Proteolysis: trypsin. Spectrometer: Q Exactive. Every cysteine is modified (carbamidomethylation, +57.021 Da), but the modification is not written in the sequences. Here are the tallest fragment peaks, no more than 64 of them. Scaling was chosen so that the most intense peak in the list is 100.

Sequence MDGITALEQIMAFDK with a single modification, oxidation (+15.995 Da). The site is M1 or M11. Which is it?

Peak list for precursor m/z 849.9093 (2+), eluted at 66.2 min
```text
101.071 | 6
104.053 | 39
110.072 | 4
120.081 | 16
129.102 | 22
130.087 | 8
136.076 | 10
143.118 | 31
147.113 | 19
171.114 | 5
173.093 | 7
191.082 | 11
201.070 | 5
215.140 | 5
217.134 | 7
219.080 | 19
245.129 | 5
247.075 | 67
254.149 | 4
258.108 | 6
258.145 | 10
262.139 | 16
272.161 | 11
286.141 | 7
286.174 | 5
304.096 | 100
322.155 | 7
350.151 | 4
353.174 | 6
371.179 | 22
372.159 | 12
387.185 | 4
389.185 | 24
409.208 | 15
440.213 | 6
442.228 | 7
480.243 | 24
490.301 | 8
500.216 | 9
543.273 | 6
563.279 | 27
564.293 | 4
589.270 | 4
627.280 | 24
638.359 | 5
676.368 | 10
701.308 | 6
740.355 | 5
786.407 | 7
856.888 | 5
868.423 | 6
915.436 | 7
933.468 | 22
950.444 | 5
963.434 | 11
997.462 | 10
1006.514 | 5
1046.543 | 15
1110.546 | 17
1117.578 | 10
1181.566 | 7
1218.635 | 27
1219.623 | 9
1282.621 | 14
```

The modification is on M11: MDGITALEQIM(ox)AFDK. The fragment evidence, b2 at 247.075, b3 at 304.096 and y5 at 627.280, agrees with M11 but not with M1.

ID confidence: 99%
Ions assigned: imm(Q) (101.071); imm(M) (104.053); imm(F) (120.081); y1-H2O (129.102); y1-NH3 (130.087); GI-CO internal (143.118); y1 (147.113); GI internal (171.114); TA internal (173.093); IT internal (215.140); a2 (219.080); b2 (247.075); GIT-H2O internal (254.149); EQ internal (258.108); y2 (262.139); GIT internal (272.161); DGI internal (286.141); ITA internal (286.174); b3 (304.096); DGIT internal (387.185); QIM(ox) internal (389.185); y3 (409.208); ALEQ internal (442.228); y4 (480.243); b5-H2O (500.216); y5-CH4SO (563.279); b6 (589.270); y5 (627.280); y6-CH4SO (676.368); y6 (740.355); y7 (868.423); y8-CH4SO (933.468); y8 (997.462); y9-CH4SO (1046.543); y9 (1110.546); y10 (1181.566); y11-CH4SO (1218.635); y11 (1282.621)